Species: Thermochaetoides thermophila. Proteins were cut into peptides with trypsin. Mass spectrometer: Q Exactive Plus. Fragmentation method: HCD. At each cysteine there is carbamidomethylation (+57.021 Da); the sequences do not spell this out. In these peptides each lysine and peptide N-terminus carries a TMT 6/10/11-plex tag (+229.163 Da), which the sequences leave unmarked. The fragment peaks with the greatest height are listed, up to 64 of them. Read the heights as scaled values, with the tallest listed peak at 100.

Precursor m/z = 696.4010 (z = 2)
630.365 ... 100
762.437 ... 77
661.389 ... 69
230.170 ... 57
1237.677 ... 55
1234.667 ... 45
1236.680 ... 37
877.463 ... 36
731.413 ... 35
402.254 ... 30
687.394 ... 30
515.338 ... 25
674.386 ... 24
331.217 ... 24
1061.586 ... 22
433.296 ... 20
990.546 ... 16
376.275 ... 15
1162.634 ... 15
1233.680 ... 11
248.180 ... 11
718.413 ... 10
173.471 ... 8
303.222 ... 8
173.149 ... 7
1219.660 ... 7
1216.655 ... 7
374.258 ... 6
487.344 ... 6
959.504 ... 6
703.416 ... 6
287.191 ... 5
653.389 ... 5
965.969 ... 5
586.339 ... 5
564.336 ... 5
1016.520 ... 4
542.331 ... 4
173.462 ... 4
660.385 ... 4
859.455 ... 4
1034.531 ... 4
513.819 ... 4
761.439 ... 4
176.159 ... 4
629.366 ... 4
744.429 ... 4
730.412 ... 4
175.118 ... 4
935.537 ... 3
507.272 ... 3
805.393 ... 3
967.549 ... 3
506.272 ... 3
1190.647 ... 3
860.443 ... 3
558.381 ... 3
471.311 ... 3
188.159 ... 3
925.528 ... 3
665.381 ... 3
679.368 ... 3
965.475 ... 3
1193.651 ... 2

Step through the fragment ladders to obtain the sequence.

The precursor at m/z 696.4010 with charge 2+ has a neutral mass of 1390.787 Da.

The y series is read from the C-terminus and starts from water plus a proton (19.018):
y1 376.275: +357.257 = K(+229.16)
y2 433.296: +57.021 = G
y3 564.336: +131.040 = M
y4 661.389: +97.053 = P
y5 762.437: +101.048 = T
y6 877.463: +115.026 = D
y7 990.546: +113.083 = L/I
y8 1061.586: +71.040 = A
Delta (MH+ - last y): 330.21 = T with the terminal +229.16

Start at 1.007 (a proton) and follow the b series from the N-terminus:
b1 331.217: +330.210 = T with the terminal +229.16
b2 402.254: +71.037 = A
b3 515.338: +113.084 = L/I
b4 630.365: +115.027 = D
b5 731.413: +101.048 = T
b7 959.504: +228.091 = maybe M + P, or N + N; order not shown
b8 1016.520: +57.016 = G
How far from the last b ion to MH+ minus water? 357.26 = K(+229.16)

The match is TAIDTPMGK (calculated mass 1390.790 Da). The steps do not tell L from I, so the letters chosen there are not shown by the ladders.

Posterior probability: 0.99
Ions assigned: tag ion 230.17, a1 303.22, b1 331.22, a2 374.26, y1 376.28, b2 402.25, y2 433.30, a3 487.34, b3 515.34, y3 564.34, b4 630.37, y4 661.39, precursor-H2O++ 687.39, a5 703.42, b5 731.41, y5-H2O 744.43, y5 762.44, y6-H2O 859.46, y6-NH3 860.44, y6 877.46, b7 959.50, y7 990.55, b8 1016.52, y8 1061.59